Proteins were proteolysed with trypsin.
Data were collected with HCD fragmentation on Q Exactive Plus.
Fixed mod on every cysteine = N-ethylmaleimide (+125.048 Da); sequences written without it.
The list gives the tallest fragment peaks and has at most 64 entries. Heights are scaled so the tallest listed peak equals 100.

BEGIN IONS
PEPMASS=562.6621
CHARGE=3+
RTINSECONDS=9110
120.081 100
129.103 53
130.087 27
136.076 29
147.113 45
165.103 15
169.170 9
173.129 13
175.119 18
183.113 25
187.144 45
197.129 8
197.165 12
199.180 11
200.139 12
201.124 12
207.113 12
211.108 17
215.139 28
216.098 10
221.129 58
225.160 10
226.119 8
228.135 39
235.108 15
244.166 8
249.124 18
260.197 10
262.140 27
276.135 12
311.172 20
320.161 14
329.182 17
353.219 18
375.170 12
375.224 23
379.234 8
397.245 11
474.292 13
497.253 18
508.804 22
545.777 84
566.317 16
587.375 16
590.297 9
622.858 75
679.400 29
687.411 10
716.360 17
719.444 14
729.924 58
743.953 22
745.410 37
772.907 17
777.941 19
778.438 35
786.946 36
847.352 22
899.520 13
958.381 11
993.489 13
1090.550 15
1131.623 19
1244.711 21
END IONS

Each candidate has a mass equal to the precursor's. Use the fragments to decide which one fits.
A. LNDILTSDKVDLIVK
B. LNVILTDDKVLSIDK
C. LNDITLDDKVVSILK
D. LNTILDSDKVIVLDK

LNTILDSDKVIVLDK (D).

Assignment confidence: near certain, 99%
Fragment matches: 147.113 is y1; 262.140 is y2; 375.224 is y3; 474.292 is y4; 587.375 is y5; 508.804 is y9^2+; 1131.623 is y10; 566.317 is y10^2+; 1244.711 is y11; 622.858 is y11^2+; 679.400 is y12^2+; 729.924 is y13^2+; 786.946 is y14^2+; 228.135 is b2; 329.182 is b3; 129.103 is y1-H2O; 130.087 is y1-NH3; 777.941 is y14-H2O^2+; 778.438 is y14-NH3^2+; 211.108 is b2-NH3; 311.172 is b3-H2O; 200.139 is a2